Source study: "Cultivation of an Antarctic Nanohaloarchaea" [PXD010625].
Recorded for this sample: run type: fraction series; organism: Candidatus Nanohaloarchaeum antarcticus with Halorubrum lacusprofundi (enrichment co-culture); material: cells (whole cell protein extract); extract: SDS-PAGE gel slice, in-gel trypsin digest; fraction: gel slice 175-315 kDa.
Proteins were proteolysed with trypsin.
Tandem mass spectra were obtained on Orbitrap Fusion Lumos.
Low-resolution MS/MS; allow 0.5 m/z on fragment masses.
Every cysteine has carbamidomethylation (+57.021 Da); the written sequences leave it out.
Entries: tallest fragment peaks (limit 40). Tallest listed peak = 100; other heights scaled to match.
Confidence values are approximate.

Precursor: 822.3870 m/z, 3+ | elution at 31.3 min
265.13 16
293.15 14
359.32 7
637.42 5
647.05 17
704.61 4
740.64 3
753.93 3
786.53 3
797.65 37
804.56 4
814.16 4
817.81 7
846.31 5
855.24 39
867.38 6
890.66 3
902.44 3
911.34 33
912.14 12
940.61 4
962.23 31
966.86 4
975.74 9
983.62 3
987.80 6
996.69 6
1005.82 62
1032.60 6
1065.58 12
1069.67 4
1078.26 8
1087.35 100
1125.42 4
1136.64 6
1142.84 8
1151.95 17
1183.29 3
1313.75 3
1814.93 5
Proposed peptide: YEYSTLDSVDRAPTTEYDAIR
Certainty: 99%
Could also be: nothing close
Chemical formula: C107H161N27O40 | Error: -0.1 ppm | Matched intensity: 82% | Bond coverage: 15 of 20
Annotation: 265.13 is a2, 293.15 is b2, 359.32 is y3, 637.42 is y5, 647.05 is y11^2, 704.61 is y12^2, 740.64 is b13-H2O^2, 753.93 is y13^2, 797.65 is y14^2, 855.24 is y15^2, 867.38 is y7, 902.44 is y16-H2O^2, 911.34 is y16^2, 962.23 is y17^2, 1005.82 is y18^2, 1065.58 is y9, 1078.26 is y19-H2O^2, 1087.35 is y19^2, 1136.64 is y10, 1142.84 is y20-H2O^2, 1151.95 is y20^2